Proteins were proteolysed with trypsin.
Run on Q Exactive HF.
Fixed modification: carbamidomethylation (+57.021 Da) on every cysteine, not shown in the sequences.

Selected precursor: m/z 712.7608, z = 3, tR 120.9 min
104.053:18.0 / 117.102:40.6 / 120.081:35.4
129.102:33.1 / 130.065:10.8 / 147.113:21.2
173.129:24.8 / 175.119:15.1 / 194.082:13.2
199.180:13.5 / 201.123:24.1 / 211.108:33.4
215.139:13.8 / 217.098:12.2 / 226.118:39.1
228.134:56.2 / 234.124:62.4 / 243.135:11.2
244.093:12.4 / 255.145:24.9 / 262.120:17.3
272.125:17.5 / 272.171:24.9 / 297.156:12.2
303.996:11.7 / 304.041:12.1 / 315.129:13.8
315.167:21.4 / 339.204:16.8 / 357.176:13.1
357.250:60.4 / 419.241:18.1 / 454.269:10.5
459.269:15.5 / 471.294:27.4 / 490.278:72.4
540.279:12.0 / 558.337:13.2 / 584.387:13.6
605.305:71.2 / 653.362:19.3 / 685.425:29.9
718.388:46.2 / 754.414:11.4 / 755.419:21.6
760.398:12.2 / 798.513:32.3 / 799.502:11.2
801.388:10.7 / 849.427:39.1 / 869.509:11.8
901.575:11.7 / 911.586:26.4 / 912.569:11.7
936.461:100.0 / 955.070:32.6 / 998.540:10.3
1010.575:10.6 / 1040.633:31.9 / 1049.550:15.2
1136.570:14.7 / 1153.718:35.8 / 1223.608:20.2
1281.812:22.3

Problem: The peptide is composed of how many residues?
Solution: Residues: 19.

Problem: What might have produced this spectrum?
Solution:
1. VQSLANELKLEILTLNPLK 0.99

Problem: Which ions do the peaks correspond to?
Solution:
y1-H2O+: 129.102
y1+: 147.113
b2-NH3+: 211.108
b2+: 228.134
b3-H2O+: 297.156
int(ANE): 315.129
b3+: 315.167
int(NEL): 357.176
y3+: 357.250
y4-NH3+: 454.269
y4+: 471.294
y6+: 685.425
y7+: 798.513
y8+: 911.586
y17++: 955.070
y18-NH3++: 1010.575
y9+: 1040.633
y10+: 1153.718
y11+: 1281.812
Probable second peptide in the scan: NFPQISNLSSISMIDAFPR [z=3] - y1+ 175.119, b2+ 262.120, y2+ 272.171, y3+ 419.241, y4+ 490.278, y5+ 605.305, y6+ 718.388, b7+ 801.388, y7+ 849.427, y8+ 936.461, y9+ 1049.550, y11+ 1223.608